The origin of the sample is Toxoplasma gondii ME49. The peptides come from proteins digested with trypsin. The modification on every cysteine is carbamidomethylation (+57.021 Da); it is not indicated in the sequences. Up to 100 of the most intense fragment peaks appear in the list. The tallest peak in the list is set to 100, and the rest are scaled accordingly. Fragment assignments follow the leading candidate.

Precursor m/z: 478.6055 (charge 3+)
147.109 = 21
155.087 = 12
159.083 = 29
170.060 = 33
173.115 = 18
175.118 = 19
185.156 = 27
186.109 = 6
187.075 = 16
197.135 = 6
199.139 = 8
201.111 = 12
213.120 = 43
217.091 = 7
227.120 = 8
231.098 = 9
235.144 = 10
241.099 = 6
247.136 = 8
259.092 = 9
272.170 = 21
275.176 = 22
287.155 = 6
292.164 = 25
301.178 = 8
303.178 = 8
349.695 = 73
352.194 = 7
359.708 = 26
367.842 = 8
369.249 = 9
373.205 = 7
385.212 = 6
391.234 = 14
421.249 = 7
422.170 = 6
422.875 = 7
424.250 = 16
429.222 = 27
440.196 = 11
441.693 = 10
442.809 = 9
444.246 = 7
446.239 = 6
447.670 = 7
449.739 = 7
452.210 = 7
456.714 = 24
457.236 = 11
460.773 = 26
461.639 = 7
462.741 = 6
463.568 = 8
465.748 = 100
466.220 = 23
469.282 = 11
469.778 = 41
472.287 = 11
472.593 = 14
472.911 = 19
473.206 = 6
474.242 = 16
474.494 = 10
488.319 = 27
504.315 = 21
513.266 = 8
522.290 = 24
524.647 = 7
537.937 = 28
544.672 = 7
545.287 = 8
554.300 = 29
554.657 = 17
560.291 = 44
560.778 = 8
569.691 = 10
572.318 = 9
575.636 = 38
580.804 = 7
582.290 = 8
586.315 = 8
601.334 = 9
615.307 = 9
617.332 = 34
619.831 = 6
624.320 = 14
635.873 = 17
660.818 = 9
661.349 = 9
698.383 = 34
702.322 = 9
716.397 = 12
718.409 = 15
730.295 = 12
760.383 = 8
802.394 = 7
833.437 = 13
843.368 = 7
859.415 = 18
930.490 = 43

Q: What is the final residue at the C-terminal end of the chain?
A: K = lysine.

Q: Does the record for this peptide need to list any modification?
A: No, there is none to report.

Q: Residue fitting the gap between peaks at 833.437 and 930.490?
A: A difference of 97.053 is observed; it matches proline (P), residue mass 97.053.

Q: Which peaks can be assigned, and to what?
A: 488.319 (y4), 718.409 (y6 +TE), 359.708 (y6++), 833.437 (y7 +D), 930.490 (y8 +P), 465.748 (y8++), 522.290 (y9++ +L), 635.873 (y11++ +KV), 424.250 (y11+++), 292.164 (b2 +YK), 391.234 (b3 +V), 504.315 (b4 +L), 716.397 (b6 +PD), 457.236 (y8-NH3++), 698.383 (b6-H2O), 349.695 (b6-H2O++)

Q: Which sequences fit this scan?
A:
  YKVLPDTENVKK - near certain, 99%